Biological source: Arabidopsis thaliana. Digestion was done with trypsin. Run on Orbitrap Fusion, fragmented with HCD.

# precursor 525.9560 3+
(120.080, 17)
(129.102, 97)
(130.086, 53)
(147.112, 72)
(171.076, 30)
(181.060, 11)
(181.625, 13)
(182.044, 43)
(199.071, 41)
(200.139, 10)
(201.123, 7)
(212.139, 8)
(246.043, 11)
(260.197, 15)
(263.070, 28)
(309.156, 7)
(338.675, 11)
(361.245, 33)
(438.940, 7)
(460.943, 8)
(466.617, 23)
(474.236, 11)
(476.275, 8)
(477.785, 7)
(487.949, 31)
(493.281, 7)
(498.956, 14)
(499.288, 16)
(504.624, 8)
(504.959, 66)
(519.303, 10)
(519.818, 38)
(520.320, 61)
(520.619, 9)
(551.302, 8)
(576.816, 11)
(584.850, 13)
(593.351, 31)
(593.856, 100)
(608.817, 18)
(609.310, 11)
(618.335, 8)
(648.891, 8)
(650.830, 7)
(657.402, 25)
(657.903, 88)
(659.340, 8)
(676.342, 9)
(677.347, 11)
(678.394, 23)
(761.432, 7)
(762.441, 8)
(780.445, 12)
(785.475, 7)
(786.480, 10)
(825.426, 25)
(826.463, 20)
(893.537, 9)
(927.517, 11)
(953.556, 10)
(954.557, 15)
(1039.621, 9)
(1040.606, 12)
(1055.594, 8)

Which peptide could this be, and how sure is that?
DM(ox)KFPRPVLDTLK
Certainty: firm

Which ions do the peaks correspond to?
120.080 imm. F
129.102 y1-H2O+
130.086 y1-NH3+
147.112 y1+
199.071 b2-CH4SO+
260.197 y2+
263.070 b2+
361.245 y3+
474.236 b4-CH4SO+
476.275 y4+
504.624 p-CH4SO+++
519.818 y9++
593.351 y10++
648.891 y11-NH3++
657.402 y11++
678.394 internal PRPVLD
785.475 y7+